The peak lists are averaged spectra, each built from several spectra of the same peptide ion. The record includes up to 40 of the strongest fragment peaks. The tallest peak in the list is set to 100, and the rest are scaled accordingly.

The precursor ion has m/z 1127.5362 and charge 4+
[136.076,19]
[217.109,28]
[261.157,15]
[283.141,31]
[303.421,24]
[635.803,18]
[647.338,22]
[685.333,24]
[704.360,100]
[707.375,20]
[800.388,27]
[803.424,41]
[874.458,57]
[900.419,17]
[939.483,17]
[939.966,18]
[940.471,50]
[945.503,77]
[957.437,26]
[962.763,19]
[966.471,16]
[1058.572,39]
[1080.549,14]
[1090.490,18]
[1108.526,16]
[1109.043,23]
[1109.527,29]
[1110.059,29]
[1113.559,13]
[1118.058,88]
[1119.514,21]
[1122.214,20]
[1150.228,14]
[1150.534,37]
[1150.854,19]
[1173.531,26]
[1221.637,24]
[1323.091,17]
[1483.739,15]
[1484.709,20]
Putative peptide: TPGREDKEDEIVTEEANSN[Deamidated]TEEGLNQLATNYIAAVGGTDNLK (0.55) or TPGREDKEDEIVTEEANSNTEEGLN[Deamidated]QLATNYIAAVGGTDNLK (0.15) or TPGREDKEDEIVTEEANSNTEEGLNQLATN[Deamidated]YIAAVGGTDNLK (0.10) or TPGREDKEDEIVTEEAN[Deamidated]SNTEEGLNQLATNYIAAVGGTDNLK (0.10)
The fragments leave the site open.
Matched peaks (first sequence): Imm-Y 136.076 | b11(2+) 635.803 | y6 647.338 | b12(2+) 685.333 | y7 704.360 | b14(2+) 800.388 | y8 803.424 | y9 874.458 | b16(2+) 900.419 | y10 945.503 | b17(2+) 957.437 | y11 1058.572 | b31(3+) 1150.534 | b31(3+)+i 1150.854 | b21(2+) 1173.531 | y12 1221.637 | b24(2+) 1323.091

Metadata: Sampled organism(s): Escherichia coli. Precursors were fragmented using HCD.